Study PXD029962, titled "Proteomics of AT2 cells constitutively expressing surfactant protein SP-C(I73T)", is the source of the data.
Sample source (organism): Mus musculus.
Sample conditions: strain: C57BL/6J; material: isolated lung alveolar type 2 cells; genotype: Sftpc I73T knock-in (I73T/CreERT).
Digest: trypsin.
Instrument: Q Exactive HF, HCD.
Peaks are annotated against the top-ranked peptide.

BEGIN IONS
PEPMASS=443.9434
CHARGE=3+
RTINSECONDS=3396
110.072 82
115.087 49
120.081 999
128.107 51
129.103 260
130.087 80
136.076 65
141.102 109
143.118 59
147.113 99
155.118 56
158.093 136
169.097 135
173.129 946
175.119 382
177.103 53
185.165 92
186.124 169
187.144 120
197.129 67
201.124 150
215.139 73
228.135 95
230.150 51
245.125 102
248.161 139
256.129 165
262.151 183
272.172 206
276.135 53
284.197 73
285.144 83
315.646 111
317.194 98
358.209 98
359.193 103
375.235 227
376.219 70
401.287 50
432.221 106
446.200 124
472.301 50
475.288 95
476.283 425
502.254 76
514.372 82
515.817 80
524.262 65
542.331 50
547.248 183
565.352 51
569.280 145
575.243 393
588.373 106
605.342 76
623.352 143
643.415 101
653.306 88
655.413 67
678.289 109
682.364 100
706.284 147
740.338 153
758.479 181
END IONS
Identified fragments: 147.113 (y1 +K) | 248.161 (y2 +T) | 376.219 (y3 +Q) | 475.288 (y4 +V) | 588.373 (y5 +L) | 758.479 (y7 +GI) | 472.301 (y8 2+ +K(+57.02)) | 515.817 (y9 2+ +S) | 565.352 (y10 2+ +V) | 201.124 (b2 +SL) | 129.103 (y1-H2O) | 130.087 (y1-NH3) | 230.150 (y2-H2O) | 358.209 (y3-H2O) | 359.193 (y3-NH3) | 173.129 (a2) | 284.197 (int(GIL))
Top candidate: SLVSK(+57.02)GILVQTK [medium, 75%]; or none of these [very low, 25%]
Neutral mass: 1328.808 Da